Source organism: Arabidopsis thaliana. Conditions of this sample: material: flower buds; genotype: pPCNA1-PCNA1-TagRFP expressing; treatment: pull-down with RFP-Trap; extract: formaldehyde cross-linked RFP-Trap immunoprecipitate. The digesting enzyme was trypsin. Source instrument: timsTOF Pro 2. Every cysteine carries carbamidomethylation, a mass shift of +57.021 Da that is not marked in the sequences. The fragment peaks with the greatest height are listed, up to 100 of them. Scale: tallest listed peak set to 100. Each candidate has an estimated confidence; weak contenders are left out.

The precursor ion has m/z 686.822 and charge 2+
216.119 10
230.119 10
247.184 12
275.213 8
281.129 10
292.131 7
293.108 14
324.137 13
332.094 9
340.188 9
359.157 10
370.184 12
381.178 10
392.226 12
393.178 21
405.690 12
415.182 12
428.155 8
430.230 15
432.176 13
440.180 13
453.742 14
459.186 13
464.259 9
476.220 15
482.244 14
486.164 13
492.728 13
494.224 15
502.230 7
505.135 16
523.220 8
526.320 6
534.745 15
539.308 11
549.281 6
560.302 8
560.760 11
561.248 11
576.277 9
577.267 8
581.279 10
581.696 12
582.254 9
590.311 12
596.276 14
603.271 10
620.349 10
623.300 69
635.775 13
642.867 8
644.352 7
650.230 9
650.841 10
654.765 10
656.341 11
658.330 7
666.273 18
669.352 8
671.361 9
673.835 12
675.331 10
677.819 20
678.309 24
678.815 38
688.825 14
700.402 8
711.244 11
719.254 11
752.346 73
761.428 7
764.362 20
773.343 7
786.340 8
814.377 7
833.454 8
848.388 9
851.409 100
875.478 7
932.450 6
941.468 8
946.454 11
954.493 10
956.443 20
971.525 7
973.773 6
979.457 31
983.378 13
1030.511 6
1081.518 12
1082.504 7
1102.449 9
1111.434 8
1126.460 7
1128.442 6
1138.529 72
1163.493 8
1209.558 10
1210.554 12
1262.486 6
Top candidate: YAGTEVEFN(deam)DVK [0.90]
Intensity explained: 37%
Bonds covered: 7 of 11
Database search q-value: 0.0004
Protein match: 20 kDa chaperonin, chloroplastic (CPN20, O65282)
Protein positions: 128-139
Species: Arabidopsis thaliana
Observed mass: 1371.629 Da
Residues the ladder does not order: F8-K12
Peak labels: 292.131 (b3); 359.157 (AGTE internal); 393.178 (b4); 560.760 (y10-H2O 2+); 561.248 (y10-NH3 2+); 596.276 (y11-H2O 2+); 603.271 (b6-H2O); 623.300 (y5); 677.819 (precursor-H2O 2+); 678.309 (precursor-NH3 2+); 678.815 (precursor-NH3 2+ 13C); 752.346 (y6); 851.409 (y7); 1081.518 (y9); 1138.529 (y10); 1209.558 (y11); 1210.554 (y11 13C)